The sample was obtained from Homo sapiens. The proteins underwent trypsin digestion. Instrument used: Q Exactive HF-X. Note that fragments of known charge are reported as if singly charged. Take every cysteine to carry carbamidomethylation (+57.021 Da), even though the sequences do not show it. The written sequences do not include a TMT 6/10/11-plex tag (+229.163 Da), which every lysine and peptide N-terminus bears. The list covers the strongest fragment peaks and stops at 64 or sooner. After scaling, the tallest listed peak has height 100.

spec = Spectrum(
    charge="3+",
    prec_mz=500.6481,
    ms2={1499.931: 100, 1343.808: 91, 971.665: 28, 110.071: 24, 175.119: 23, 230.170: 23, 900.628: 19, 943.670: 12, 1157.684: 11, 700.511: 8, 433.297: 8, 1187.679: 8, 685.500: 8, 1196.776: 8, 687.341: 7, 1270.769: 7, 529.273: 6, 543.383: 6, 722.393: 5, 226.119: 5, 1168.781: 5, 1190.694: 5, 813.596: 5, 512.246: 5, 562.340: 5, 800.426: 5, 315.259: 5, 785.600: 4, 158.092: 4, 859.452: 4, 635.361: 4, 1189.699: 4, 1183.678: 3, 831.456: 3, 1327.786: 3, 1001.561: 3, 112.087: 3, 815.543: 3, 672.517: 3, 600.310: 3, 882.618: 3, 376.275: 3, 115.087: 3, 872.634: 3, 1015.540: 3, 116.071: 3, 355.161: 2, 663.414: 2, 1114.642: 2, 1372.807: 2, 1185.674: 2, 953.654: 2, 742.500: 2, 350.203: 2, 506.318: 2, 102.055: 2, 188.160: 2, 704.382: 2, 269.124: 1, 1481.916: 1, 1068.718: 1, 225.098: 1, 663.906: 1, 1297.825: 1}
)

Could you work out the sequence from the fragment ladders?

The 3+ precursor at m/z 500.6481 corresponds to a neutral mass of 1498.922 Da.

With water plus a proton (19.018) as the starting point, the y ladder from the C-terminus reads:
y1 175.119: +156.101 = R
y ion 529.273: +354.154 = unidentified residues
y ion 600.310: +71.037 = A
y ion 687.341: +87.031 = S
y ion 800.426: +113.085 = L/I
y ion 1157.684: +357.258 = K(+229.16)
MH+ minus the last y ion: 342.25 = L/I with the terminal +229.16

The b series goes from the N-terminus, and its starting value is a proton (1.007):
b2 700.511: +699.504 = a mass that would fit K(+229.16) + L/I, after taking off the terminal +229.16
b3 813.596: +113.085 = L/I
b4 900.628: +87.032 = S
b5 971.665: +71.037 = A
b6 1068.718: +97.053 = P
b7 1196.776: +128.058 = Q
(MH+ - H2O) less the final b ion: 285.14 = a mass that would fit E + R, or V + W

b 1196.776 plus y 175.119 differs from the neutral mass plus two protons by 129.04 = E

With a calculated mass of 1498.924 Da, IKISAPQER is the matched peptide. These steps cannot tell L from I.

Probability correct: 0.99
Interpreted peaks: E immonium = 102.055, R-NH3 immonium = 112.087, y1-NH3 = 158.092, y1 = 175.119, intact tag = 230.170, a1 = 315.259, internal PQE = 355.161, y4-NH3 = 512.246, y4 = 529.273, y5 = 600.310, b8++ = 663.414, a2 = 672.517, y6 = 687.341, b2 = 700.511, a3 = 785.600, y7 = 800.426, b3 = 813.596, a4 = 872.634, b4-H2O = 882.618, b4 = 900.628, a5 = 943.670, b5-H2O = 953.654, b5 = 971.665, b6 = 1068.718, y8 = 1157.684, a7 = 1168.781, b7 = 1196.776, precursor = 1499.931